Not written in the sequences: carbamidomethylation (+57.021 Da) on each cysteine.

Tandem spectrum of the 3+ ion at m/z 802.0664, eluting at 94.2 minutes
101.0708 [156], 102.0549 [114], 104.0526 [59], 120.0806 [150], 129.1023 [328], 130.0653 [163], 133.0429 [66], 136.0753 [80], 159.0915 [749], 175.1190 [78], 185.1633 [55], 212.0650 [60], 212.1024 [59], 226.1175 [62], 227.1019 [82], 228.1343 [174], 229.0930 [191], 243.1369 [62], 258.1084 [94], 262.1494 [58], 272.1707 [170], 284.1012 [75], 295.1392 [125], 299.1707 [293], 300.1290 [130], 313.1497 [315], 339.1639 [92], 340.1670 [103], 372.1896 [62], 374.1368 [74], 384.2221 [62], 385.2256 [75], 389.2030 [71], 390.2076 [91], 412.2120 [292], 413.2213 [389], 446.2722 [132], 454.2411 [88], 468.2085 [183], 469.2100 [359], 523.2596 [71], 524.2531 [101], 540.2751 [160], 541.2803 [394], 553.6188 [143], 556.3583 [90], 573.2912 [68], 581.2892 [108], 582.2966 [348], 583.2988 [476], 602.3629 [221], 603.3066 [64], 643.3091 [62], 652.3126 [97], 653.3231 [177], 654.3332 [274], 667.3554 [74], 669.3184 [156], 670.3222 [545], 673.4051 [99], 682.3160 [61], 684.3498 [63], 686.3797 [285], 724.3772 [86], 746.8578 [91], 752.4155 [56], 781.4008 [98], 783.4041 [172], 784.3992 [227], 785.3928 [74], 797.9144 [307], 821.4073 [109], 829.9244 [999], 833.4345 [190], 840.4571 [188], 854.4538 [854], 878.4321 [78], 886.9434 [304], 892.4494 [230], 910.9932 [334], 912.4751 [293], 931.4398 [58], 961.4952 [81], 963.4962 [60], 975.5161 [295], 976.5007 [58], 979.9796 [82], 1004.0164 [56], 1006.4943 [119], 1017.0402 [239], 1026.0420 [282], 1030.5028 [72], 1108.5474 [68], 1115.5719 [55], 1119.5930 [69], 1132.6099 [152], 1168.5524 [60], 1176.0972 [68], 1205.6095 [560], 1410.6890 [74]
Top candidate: SSRLEIPEPEM(+15.99)INPLADYWK
P(correct): 90%
Close rivals: none
Elemental formula: C108H166N26O34S
Theoretical neutral mass: 2403.1780 Da
Error: -0.3 ppm
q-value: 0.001
Assigned peaks: 682.3160 y5+, 892.4494 y7+, 1006.4943 y8+, 1119.5930 y9+, 746.8578 y12++, 1115.5719 y18++, 573.2912 b5+, 686.3797 b6+, 912.4751 b8+, 643.3091 b11++, 129.1023 y1-H2O+, 389.2030 y6-H2O++, 102.0549 immonium E, 104.0526 immonium M, 136.0753 immonium Y, 159.0915 immonium W
Likely co-fragmented peptide: LNALKPDNRIESEGGLIETWNPNNKPFQCAGVALSR, 5+, precursor 802.61. Ions: 175.1190 y1+, 228.1343 b2+, 262.1494 y2+, 299.1707 b3+, 446.2722 y4+, 602.3629 y6+, 1108.5474 y10+, 1205.6095 y11+

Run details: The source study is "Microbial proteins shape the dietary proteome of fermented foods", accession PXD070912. Recorded for this sample: material: tempeh; extract: SDS lysate, S-Trap tryptic peptides. Enzyme: trypsin. Fragmentation by HCD; spectra measured on Orbitrap Exploris 480.